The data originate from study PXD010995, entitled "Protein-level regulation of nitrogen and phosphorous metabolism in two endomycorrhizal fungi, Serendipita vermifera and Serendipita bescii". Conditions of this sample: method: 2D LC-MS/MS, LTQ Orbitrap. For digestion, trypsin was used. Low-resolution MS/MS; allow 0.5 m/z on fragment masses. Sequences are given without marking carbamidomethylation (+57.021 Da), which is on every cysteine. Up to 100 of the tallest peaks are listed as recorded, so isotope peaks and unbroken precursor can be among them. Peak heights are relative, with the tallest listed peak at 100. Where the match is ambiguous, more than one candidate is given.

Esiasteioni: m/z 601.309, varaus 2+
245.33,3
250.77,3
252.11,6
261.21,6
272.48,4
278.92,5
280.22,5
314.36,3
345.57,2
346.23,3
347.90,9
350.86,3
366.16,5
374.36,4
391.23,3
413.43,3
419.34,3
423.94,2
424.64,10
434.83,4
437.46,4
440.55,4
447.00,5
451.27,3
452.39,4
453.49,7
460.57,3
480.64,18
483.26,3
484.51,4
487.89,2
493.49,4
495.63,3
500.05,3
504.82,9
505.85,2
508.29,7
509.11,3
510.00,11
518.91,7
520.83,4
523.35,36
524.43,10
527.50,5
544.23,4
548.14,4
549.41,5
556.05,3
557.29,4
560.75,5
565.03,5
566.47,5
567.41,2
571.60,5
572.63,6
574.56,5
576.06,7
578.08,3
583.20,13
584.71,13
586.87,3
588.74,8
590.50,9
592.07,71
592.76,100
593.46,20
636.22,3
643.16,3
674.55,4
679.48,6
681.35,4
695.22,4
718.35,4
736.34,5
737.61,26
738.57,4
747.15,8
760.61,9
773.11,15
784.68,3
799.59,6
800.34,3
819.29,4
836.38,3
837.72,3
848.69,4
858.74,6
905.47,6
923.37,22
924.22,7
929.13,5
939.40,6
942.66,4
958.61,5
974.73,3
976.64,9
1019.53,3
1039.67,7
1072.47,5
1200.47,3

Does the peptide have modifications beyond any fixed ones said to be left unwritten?
No, there is none to report.

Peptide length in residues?
10 amino acid residues.

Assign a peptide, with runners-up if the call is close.
YDSVTIVYNK
Certainty: confident

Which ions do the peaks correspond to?
366.16 (b3) | 523.35 (y4) | 524.43 (y4 isotope) | 566.47 (b5) | 567.41 (b5 isotope) | 592.76 (prec-H2O++) | 679.48 (b6) | 737.61 (y6) | 738.57 (y6 isotope) | 760.61 (b7-H2O) | 923.37 (y8 or b8-H2O)

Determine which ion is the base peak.
Identity of m/z 592.76: prec-H2O++ - the whole peptide after loss of water.

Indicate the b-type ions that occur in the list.
b3, b5 and b6.

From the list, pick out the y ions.
y4 and y6.